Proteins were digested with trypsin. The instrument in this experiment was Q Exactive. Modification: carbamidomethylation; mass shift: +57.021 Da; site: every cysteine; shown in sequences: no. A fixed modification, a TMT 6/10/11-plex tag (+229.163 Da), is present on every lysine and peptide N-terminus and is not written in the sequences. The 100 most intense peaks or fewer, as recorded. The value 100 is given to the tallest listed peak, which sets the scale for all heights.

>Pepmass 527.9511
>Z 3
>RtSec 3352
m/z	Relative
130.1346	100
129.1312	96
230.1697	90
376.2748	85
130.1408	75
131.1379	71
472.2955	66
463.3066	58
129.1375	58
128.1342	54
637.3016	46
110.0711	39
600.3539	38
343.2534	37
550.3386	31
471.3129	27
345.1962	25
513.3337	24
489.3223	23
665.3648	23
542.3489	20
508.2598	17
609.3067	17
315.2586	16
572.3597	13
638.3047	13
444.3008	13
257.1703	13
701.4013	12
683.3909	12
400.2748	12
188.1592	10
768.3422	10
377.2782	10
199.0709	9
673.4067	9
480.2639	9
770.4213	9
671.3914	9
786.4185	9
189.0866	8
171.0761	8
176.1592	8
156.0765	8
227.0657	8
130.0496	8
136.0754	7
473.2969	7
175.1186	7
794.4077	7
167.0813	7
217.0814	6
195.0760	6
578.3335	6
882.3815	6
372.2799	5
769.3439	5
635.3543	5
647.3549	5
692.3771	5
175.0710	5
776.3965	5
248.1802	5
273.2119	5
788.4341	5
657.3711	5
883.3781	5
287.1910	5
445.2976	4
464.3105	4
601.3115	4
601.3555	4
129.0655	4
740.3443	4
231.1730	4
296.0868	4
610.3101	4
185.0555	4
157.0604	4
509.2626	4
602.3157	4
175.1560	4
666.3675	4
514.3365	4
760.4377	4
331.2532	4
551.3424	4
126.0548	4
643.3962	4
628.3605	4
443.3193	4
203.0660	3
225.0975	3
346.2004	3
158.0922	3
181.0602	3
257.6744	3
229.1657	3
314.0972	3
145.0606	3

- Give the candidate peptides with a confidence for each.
  LEQTSEDSSK [secure, 99%]

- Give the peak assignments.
  130.1346 -> reporter ion; 129.1312 -> reporter ion; 230.1697 -> intact tag; 376.2748 -> y1; 130.1408 -> reporter ion; 131.1379 -> reporter ion; 472.2955 -> b2; 463.3066 -> y2; 129.1375 -> reporter ion; 128.1342 -> reporter ion; 600.3539 -> b3; 343.2534 -> b1; 550.3386 -> y3; 665.3648 -> y4; 315.2586 -> a1; 572.3597 -> a3; 444.3008 -> a2; 701.4013 -> b4; 683.3909 -> b4-H2O; 377.2782 -> y1 isotope; 199.0709 -> int SE-H2O; 673.4067 -> a4; 770.4213 -> b5-H2O; 189.0866 -> int TS; 171.0761 -> int TS-H2O; 473.2969 -> b2 isotope; 794.4077 -> y5; 217.0814 -> int SE; 647.3549 -> y4-H2O; 175.0710 -> int SS; 776.3965 -> y5-H2O; 788.4341 -> b5; 445.2976 -> y2-H2O; 464.3105 -> y2 isotope; 601.3555 -> b3 isotope; 231.1730 -> intact tag isotope; 185.0555 -> int DS-H2O; 157.0604 -> int SS-H2O; 666.3675 -> y4 isotope; 760.4377 -> a5; 551.3424 -> y3 isotope; 203.0660 -> int DS

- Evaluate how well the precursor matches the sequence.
  We calculate m/z 527.9506, so the error is +1.0 ppm.

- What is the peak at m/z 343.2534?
  That's b1 at m/z 343.2534, in other words the first residue (L), charge 1+.

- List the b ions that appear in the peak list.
  b1, b2, b3, b4 and b5.